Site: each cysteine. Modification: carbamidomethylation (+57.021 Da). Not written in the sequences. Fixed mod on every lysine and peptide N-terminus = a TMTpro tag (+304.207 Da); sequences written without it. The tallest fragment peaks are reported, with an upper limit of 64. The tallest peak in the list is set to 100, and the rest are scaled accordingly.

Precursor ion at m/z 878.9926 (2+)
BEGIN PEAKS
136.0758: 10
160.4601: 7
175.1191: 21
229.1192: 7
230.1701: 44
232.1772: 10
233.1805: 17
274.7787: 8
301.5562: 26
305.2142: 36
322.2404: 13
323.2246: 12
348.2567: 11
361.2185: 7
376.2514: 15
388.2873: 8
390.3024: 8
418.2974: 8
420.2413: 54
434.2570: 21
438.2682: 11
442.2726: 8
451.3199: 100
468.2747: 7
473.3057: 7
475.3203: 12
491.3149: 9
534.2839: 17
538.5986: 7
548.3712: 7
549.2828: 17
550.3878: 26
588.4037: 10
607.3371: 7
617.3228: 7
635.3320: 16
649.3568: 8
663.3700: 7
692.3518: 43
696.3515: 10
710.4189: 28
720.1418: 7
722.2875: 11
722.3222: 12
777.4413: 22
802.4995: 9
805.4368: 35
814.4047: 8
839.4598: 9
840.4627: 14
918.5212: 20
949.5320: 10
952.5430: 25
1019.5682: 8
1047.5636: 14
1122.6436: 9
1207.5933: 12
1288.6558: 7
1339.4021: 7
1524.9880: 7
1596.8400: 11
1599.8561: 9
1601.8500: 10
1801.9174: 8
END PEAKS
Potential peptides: {"DNTGILECVK": 0.99}
Modified residues: only the fixed ones
Chemical formula: C63[13C]14H131N15[15N]4O24S
Error: +1.2 ppm
Backbone bonds with an ion: 9 of 9
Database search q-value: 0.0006
From protein: Mitochondrial outer membrane protein SLC25A46 (Slc25a46, Q5EB62)
Protein's organism: Rattus norvegicus
Neutral mass: 1755.971 Da
Assigned peaks: 451.3199 [y(1) +K] | 550.3878 [y(2) +V] | 710.4189 [y(3) +C] | 839.4598 [y(4) +E] | 952.5430 [y(5) +L] | 1122.6436 [y(7) +GI] | 420.2413 [b(1) +D] | 534.2839 [b(2) +N] | 635.3320 [b(3) +T] | 692.3518 [b(4) +G] | 805.4368 [b(5) +I] | 918.5212 [b(6) +L] | 1047.5636 [b(7) +E] | 1207.5933 [b(8) +C] | 617.3228 [b(3)-H2O] | 1288.6558 [b(9)-H2O] | 607.3371 [a(3)] | 777.4413 [a(5)] | 1019.5682 [a(7)] | 305.2142 [intact tag]

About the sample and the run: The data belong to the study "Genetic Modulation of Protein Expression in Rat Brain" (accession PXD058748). The sample originates from Rattus norvegicus. Experimental condition: material: whole brain. The digest was prepared with trypsin. Spectra were acquired by HCD fragmentation; the instrument was Orbitrap Fusion.